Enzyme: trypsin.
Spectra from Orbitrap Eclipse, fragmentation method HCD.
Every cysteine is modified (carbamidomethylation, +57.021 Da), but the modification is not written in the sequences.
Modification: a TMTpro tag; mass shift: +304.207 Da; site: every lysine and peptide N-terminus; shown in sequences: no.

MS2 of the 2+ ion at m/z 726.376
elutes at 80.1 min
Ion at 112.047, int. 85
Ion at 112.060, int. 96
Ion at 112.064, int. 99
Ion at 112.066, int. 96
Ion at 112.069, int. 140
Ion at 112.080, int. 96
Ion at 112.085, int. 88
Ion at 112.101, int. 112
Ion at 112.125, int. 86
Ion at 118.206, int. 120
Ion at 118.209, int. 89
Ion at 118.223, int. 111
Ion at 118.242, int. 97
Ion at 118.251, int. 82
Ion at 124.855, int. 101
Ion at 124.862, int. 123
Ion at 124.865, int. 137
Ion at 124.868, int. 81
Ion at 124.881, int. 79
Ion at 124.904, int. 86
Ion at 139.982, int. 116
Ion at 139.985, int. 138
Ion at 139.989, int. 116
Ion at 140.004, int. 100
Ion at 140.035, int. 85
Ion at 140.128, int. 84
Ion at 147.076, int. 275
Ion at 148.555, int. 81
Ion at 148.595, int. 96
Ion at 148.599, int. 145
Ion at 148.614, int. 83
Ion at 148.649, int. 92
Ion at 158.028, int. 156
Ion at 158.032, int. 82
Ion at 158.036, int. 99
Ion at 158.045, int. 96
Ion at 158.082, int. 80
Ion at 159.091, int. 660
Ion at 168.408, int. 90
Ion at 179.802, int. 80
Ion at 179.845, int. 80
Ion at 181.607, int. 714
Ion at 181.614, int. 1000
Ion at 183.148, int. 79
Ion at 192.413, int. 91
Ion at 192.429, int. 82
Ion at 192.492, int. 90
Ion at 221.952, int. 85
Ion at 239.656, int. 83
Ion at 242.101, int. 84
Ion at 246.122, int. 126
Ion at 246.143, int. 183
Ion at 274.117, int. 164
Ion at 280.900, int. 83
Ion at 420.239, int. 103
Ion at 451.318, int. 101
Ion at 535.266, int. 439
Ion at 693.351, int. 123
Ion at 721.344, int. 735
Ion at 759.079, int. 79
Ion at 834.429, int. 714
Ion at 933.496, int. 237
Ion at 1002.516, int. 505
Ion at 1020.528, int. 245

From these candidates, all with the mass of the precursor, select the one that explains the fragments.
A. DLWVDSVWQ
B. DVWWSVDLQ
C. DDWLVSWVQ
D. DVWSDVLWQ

Option C. Matched b and y ions by option: 4 for A, 2 for B, 8 for C and 2 for D.

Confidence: 0.99
Peak identities: b3 721.34 | b4 834.43 | immonium W 159.09 | b6-H2O 1002.52 | b2 535.27 | y1 147.08 | b6 1020.53 | b5 933.50 | y2 246.14 | a3 693.35 | b1 420.24